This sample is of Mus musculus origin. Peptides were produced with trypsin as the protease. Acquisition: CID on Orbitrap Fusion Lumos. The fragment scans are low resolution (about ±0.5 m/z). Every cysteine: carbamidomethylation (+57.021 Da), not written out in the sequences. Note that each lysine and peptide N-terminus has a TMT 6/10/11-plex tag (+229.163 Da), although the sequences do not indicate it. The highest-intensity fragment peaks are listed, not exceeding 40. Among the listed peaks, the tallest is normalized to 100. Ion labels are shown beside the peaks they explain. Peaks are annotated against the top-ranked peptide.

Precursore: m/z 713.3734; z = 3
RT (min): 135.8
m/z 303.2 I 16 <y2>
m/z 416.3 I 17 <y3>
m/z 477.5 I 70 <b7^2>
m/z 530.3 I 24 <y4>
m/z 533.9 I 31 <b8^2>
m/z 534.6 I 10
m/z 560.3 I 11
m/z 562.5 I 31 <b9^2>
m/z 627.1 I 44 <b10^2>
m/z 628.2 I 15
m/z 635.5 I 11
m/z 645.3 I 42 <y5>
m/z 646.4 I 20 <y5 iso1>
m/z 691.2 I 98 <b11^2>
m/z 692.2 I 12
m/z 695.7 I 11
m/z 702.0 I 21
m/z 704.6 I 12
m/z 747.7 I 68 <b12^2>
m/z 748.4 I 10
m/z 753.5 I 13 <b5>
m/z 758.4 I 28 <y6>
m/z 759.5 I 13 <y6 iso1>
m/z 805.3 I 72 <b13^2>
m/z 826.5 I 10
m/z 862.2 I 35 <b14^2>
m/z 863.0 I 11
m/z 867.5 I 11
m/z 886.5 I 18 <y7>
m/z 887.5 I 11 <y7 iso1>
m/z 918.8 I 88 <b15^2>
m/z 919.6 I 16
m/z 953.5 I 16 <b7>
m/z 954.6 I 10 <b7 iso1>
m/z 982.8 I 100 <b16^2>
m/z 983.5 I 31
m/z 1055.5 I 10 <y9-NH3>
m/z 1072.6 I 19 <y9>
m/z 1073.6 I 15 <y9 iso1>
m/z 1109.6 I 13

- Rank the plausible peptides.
  HADTVAELGEQIDNLQR
Estimated probability: 0.99

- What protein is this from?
  Myosin, heavy polypeptide 13, skeletal muscle (Myh13, B1AR69), residues 1200 to 1216.